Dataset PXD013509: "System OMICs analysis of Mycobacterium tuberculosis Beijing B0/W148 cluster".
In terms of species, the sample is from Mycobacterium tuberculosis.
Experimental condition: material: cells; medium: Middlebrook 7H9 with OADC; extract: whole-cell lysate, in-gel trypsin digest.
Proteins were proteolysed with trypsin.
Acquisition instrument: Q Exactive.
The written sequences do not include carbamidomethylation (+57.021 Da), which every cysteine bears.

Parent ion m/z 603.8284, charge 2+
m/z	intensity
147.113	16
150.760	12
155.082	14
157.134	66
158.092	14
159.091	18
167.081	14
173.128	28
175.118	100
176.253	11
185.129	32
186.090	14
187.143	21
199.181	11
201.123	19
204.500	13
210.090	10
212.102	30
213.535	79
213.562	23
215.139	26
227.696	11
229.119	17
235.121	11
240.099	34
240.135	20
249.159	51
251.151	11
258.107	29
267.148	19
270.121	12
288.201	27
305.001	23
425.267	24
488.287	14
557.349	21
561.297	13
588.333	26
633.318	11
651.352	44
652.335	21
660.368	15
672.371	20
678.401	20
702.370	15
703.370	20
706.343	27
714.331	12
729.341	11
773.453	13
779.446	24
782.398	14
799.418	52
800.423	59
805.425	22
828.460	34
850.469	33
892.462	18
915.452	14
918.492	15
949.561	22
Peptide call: EQVATGGYLIR
Conf.: near certain, 99%
Modifications: none; Matched intensity: 21%; Bond coverage: 6 of 10; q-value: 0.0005; Protein's organism: Mycobacterium tuberculosis; Measured neutral mass: 1205.642 Da; Residues the ladder does not order: E1-Q2, G6-L9
Assignments: 158.092 (y1-NH3), 175.118 (y1), 240.099 (b2-H2O), 258.107 (b2), 288.201 (y2), 678.401 (y6), 779.446 (y7), 850.469 (y8), 949.561 (y9)